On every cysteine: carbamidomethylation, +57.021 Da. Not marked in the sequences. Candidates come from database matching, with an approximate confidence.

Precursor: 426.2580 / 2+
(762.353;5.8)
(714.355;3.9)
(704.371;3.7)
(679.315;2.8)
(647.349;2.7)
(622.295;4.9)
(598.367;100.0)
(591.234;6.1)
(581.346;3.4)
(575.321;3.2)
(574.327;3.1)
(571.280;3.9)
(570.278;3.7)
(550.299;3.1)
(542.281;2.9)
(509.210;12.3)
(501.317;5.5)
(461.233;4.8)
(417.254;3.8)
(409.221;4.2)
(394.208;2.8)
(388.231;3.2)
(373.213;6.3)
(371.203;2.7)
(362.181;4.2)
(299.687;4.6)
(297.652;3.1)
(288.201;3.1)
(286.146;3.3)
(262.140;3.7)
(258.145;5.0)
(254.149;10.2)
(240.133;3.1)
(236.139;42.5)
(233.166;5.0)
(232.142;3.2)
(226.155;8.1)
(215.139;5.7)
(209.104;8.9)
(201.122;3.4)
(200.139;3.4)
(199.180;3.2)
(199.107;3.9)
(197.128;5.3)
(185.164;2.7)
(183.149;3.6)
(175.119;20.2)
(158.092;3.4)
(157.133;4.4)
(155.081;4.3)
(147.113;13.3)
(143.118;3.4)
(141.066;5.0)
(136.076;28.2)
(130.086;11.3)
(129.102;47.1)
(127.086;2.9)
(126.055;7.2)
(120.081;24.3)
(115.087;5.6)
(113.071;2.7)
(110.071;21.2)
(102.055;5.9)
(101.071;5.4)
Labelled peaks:
| m/z | ion |
|---|---|
| 126.055 | b1+ |
| 158.092 | y1-NH3+ |
| 175.119 | y1+ |
| 226.155 | a2+ |
| 236.139 | b2-H2O+ |
| 254.149 | b2+ |
| 299.687 | y5++ |
| 371.203 | y3-NH3+ |
| 388.231 | y3+ |
| 417.254 | precursor-H2O++ |
| 501.317 | y4+ |
| 581.346 | y5-NH3+ |
| 598.367 | y5+ |
Peptide call: (fo)-PKPINVR [0.85]
Calculated monoisotopic mass: 850.5025 Da | Mass error: -1.2 ppm | Intensity explained: 39% | Order taken from the database: N5-V6

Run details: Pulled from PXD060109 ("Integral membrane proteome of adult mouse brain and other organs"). The sample comes from Mus musculus. Sample details: genotype: wild type; material: lung; extract: integral membrane fraction (carbonate-extracted); time: adult. Protease for the digest: trypsin.